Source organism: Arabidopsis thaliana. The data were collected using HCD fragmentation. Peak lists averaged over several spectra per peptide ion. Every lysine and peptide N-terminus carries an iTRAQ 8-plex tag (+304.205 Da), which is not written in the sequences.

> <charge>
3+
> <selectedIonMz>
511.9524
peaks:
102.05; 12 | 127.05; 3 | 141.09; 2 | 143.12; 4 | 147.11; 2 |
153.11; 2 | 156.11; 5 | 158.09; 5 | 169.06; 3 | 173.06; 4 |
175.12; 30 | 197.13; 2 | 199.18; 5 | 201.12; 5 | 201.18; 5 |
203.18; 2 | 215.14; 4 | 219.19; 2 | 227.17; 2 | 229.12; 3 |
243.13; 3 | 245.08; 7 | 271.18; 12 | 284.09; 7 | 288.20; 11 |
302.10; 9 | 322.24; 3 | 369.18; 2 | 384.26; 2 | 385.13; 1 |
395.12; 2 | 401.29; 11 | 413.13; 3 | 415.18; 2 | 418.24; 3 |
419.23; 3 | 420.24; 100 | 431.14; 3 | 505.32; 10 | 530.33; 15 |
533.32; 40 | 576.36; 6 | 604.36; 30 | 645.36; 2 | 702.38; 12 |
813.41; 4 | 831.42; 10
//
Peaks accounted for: 175.12 [y1 +R] | 288.20 [y2 +I] | 401.29 [y3 +I] | 530.33 [y4 +E] | 645.36 [y5 +N[+0.9840]] | 702.38 [y6 +G] | 831.42 [y7 +E] | 420.24 [b1 +D] | 533.32 [b2 +L] | 604.36 [b3 +A] | 158.09 [y1-NH3] | 271.18 [y2-NH3] | 384.26 [y3-NH3] | 813.41 [y7-H2O] | 505.32 [a2] | 576.36 [a3] | 173.06 [GN[+0.9840] internal] | 199.18 [II-CO internal] | 201.12 [VE-CO internal] | 215.14 [EI-CO internal] | 227.17 [II internal] | 229.12 [VE internal] | 243.13 [EI internal] | 245.08 [N[+0.9840]E internal] | 284.09 [EGN[+0.9840]-H2O internal] | 302.10 [EGN[+0.9840] internal] | 415.18 [GN[+0.9840]EI internal] | 431.14 [EGN[+0.9840]E internal] | 102.05 [imm. E]
Call: DLAVEGN[+0.9840]EIIR
Probability: 99%
Molecular formula: C59[13C]7H112N17[15N]O23 | Calculated mass: 1532.8353 Da | Share of listed intensity explained: 88% | From protein: Ribulose bisphosphate carboxylase large chain (rbcL, O03042) | Position in protein: 436-446